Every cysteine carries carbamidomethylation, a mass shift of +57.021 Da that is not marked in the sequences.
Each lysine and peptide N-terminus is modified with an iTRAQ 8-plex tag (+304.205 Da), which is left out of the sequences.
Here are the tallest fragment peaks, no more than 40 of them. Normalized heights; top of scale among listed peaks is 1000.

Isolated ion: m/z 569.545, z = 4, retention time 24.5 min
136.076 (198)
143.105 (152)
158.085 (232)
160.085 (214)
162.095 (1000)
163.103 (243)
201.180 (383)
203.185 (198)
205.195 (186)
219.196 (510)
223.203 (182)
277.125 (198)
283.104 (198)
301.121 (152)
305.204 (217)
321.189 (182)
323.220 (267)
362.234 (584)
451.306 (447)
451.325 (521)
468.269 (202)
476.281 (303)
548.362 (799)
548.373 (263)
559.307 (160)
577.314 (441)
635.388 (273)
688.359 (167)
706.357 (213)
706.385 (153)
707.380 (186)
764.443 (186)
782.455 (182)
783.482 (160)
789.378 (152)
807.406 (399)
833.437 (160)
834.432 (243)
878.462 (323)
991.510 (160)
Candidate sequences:
  GNTETASEDGQVFSPK - 99%
Elemental formula: C83[13C]14H155N25[15N]2O35; Calculated mass: 2274.1589 Da; Share of listed intensity explained: 30%; Bonds covered: 8 of 15; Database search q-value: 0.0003; Source protein: C3H1-type domain-containing protein (ZC3H13, A0ABI7ZN42); Location: 1028-1043; Neutral mass: 2274.151 Da; Stretches of unproven order: S7-S14
Fragment matches: 362.234 = b(1), 451.325 = y(1), 476.281 = b(2), 548.373 = y(2), 559.307 = b(3)-H2O, 577.314 = b(3), 688.359 = b(4)-H2O, 706.357 = b(4), 807.406 = b(5), 878.462 = b(6)

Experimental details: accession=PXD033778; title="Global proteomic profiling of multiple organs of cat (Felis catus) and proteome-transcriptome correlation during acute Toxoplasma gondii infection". Organism of origin: Felis catus. Recorded for this sample: time: 7 days post-infection. Digestion protease: trypsin. MS used: TripleTOF 5600.